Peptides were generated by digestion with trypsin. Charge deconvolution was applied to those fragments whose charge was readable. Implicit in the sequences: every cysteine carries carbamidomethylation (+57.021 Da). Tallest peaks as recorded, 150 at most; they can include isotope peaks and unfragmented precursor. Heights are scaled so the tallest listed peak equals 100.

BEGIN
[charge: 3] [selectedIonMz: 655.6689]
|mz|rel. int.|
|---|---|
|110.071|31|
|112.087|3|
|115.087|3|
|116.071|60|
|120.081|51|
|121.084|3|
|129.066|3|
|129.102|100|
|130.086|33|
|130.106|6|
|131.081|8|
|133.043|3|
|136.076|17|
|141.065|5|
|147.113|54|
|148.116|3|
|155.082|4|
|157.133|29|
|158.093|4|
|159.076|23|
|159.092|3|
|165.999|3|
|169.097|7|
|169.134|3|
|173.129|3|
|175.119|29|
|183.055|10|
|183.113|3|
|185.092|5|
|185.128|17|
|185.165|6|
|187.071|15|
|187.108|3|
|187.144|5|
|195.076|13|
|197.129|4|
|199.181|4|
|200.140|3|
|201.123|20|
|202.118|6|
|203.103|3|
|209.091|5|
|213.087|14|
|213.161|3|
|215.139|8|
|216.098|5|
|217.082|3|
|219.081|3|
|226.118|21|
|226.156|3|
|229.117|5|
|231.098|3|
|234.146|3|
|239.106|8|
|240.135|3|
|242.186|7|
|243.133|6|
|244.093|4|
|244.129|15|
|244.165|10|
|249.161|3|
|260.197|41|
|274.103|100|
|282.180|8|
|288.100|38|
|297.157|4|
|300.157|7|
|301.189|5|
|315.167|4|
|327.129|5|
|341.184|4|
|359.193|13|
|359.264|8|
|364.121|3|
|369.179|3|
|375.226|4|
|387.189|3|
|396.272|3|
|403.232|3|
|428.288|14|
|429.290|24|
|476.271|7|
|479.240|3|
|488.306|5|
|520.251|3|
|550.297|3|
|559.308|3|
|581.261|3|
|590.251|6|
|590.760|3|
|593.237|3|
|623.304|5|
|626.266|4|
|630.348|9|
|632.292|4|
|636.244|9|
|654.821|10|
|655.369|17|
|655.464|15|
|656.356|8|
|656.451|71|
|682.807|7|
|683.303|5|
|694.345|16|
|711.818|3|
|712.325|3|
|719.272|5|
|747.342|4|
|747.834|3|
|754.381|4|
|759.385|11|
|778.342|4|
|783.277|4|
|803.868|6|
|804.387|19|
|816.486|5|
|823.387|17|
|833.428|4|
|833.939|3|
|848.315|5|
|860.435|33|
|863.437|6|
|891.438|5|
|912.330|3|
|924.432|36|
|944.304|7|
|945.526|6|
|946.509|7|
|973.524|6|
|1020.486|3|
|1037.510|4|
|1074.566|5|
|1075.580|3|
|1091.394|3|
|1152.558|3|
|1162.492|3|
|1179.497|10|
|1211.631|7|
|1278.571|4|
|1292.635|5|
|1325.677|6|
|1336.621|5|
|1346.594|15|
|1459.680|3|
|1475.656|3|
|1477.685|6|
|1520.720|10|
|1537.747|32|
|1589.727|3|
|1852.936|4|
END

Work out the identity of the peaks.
[(147.113, "y1"), (260.197, "y2"), (359.264, "y3"), (488.306, "y4"), (816.486, "y7"), (945.526, "y8"), (1074.566, "y9"), (1211.631, "y10"), (1325.677, "y11"), (1537.747, "y13"), (833.428, "y14(2+)"), (185.128, "b2"), (300.157, "b3"), (754.381, "b7"), (891.438, "b8"), (1020.486, "b9"), (632.292, "b11(2+)"), (682.807, "b12(2+)"), (1477.685, "b13"), (803.868, "b14(2+)"), (129.102, "y1-H2O"), (130.086, "y1-NH3"), (242.186, "y2-H2O"), (1520.720, "y13-NH3"), (623.304, "b6-NH3"), (369.179, "b7-NH3(2+)"), (1346.594, "b12-H2O"), (1459.680, "b13-H2O"), (1589.727, "b14-NH3"), (157.133, "a2"), (863.437, "a8"), (315.167, "ADK internal"), (327.129, "PDN internal"), (341.184, "DKP internal"), (110.071, "H immonium"), (130.106, "y1-H2O+i"), (148.116, "y1+i"), (683.303, "b12(2+)+i")]

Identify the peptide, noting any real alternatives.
{"IADKPDNHEENTLEVLK": "99%"}

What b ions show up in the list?
b2, b3, b7, b8, b9, b11, b12, b13 and b14.

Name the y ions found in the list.
y1, y2, y3, y4, y7, y8, y9, y10, y11, y13 and y14.

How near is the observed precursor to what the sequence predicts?
A theoretical m/z of 655.6690 puts the error at -0.1 ppm.

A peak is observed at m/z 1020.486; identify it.
Assignment for m/z 1020.486: b9, i.e. the first 9 residues (IADKPDNHE), charge 1+.